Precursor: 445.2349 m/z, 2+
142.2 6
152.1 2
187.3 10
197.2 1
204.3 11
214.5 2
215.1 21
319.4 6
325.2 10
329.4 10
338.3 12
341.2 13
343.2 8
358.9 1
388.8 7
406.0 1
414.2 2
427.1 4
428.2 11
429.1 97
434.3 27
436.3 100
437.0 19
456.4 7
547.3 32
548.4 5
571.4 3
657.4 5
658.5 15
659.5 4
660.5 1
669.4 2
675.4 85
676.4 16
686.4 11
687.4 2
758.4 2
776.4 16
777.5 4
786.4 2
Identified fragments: y2 204.3; y3 319.4; y4 434.3; y5 547.3; y6 675.4; y6++ 338.3; y7 776.4; y7++ 388.8; b2 215.1; b3 343.2; b4 456.4; b5 571.4; b6 686.4; y6-H2O 657.4; y6-H2O++ 329.4; b3-H2O 325.2; a2 or y2-NH3 187.3; y6-NH3 or a6 658.5; p-H2O++ 436.3; y5 iso1 548.4; y6 iso1 676.4; b6 iso1 687.4; y7 iso1 777.5
Top hit: ITQIN[Deamidated]DGK - 99%
Elemental formula: C37H64N10O15 | Intensity explained: 71% | Protein match: Fibro-slime domain-containing protein/pilin isopeptide linkage domain-containing protein (SAMN02745229_01975, A0A1M5Z3J3) | Position in protein: 342-349 | Organism: Butyrivibrio fibrisolvens | Neutral mass: 888.455 Da | Order not shown by the fragments: G7-K8

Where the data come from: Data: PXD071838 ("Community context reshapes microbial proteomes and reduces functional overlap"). The protease used was trypsin. The data were collected using CID fragmentation. Fragment tolerance: 0.5 m/z.